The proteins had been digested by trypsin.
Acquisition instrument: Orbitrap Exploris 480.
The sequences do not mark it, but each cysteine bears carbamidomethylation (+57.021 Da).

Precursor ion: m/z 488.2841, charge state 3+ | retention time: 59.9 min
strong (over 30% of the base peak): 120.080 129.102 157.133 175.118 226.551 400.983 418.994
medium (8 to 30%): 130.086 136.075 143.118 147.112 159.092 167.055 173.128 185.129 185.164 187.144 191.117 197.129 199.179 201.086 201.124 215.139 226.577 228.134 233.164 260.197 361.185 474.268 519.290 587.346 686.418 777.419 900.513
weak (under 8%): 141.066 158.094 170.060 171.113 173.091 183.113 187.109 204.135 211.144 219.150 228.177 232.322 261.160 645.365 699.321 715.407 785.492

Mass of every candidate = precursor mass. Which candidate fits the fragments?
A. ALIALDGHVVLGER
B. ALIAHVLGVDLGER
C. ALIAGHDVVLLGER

C, ALIAGHDVVLLGER.

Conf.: 99%
What each peak is: 175.118: y1 | 157.133: a2 | 900.513: y8 | 185.129: b2 | 474.268: y4 | 587.346: y5 | 519.290: y9++ | 777.419: b8 | 686.418: y6 | 361.185: y3 | 785.492: y7 | 158.094: y1-NH3